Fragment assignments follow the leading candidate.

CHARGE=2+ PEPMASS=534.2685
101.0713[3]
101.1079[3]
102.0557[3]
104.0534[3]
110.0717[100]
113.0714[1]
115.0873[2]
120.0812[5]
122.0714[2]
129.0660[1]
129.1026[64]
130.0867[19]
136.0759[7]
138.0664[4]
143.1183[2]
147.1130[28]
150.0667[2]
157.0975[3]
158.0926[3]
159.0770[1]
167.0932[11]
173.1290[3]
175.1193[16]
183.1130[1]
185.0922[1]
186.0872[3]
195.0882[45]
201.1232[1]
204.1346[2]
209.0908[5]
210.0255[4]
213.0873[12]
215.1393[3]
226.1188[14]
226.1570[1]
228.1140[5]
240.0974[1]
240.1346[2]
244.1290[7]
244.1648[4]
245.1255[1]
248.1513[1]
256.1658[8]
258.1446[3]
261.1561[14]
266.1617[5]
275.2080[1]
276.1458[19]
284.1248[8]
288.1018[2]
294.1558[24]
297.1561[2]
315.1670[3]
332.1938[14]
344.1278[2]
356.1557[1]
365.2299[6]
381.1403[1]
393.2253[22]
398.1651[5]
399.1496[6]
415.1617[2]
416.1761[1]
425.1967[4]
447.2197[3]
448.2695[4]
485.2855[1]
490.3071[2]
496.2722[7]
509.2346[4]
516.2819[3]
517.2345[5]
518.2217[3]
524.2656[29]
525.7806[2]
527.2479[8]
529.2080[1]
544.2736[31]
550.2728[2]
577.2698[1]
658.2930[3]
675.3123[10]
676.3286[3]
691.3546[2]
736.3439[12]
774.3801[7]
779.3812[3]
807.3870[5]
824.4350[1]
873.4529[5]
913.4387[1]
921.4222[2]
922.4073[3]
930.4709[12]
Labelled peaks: 101.1079 is immonium K, 104.0534 is immonium M, 110.0717 is immonium H, 129.1026 is y1-H2O, 130.0867 is y1-NH3, 147.1130 is y1, 157.0975 is internal GV, 158.0926 is internal AN-CO, 167.0932 is a2, 185.0922 is internal PD-CO, 186.0872 is internal AN, 195.0882 is b2, 213.0873 is internal PD, 244.1290 is y2-NH3, 256.1658 is internal GVV, 261.1561 is y2, 266.1617 is a3, 276.1458 is b3-H2O, 284.1248 is internal PDA, 294.1558 is b3, 315.1670 is y3-NH3, 332.1938 is y3, 344.1278 is internal MPD, 365.2299 is a4, 393.2253 is b4, 398.1651 is internal PDAN, 415.1617 is internal MPDA, 447.2197 is y4, 496.2722 is a5, 524.2656 is b5, 527.2479 is y5-NH3, 544.2736 is y5, 658.2930 is y6-NH3, 675.3123 is y6, 736.3439 is b7, 774.3801 is y7, 807.3870 is b8, 873.4529 is y8, 913.4387 is y9-NH3, 921.4222 is b9, 930.4709 is y9
ID: HGVVMPDANK, 99%
Modified residues: none
Calculated monoisotopic mass: 1066.5230 Da
Mass error: -0.5 ppm
Share of listed intensity explained: 78%
Cleavages seen: 9 of 9
From protein: Methylmalonate-semialdehyde/malonate-semialdehyde dehydrogenase [acylating], mitochondrial (ALDH6A1, Q02252)
Organism: Homo sapiens
Measured neutral mass: 1066.522 Da

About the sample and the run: Taxon: Homo sapiens. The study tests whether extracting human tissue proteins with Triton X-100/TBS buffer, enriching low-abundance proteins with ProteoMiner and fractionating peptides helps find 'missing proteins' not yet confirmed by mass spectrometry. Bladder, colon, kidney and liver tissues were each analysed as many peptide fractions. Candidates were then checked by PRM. Fragmentation was done with HCD.